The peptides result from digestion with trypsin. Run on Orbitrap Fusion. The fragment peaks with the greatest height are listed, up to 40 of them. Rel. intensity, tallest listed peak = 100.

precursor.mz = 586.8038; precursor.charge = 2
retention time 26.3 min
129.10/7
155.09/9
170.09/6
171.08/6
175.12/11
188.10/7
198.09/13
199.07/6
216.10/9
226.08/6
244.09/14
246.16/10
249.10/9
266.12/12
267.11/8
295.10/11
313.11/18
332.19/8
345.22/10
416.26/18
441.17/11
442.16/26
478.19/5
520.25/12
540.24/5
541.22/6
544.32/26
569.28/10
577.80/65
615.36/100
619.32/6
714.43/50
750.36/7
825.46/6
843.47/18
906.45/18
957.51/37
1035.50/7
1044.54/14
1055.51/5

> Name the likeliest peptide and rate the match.
QSNEVAQAVAR
Confidence in the match: confident, 99%
Not ruled out: none in contention

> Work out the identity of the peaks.
175.12 y1+ +R, 246.16 y2+ +A, 345.22 y3+ +V, 416.26 y4+ +A, 544.32 y5+ +Q, 615.36 y6+ +A, 714.43 y7+ +V, 843.47 y8+ +E, 957.51 y9+ +N, 1044.54 y10+ +S, 216.10 b2+ +QS, 825.46 y8-H2O+, 198.09 b2-H2O+, 199.07 b2-NH3+, 313.11 b3-NH3+, 441.17 b4-H2O+, 442.16 b4-NH3+, 540.24 b5-H2O+, 541.22 b5-NH3+, 188.10 a2+, 577.80 parent-H2O++, 226.08 internal-NE-H2O, 244.09 internal-NE

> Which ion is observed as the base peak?
Peak m/z 615.36 -> y6+: the last 6 residues (AQAVAR), charge 1+.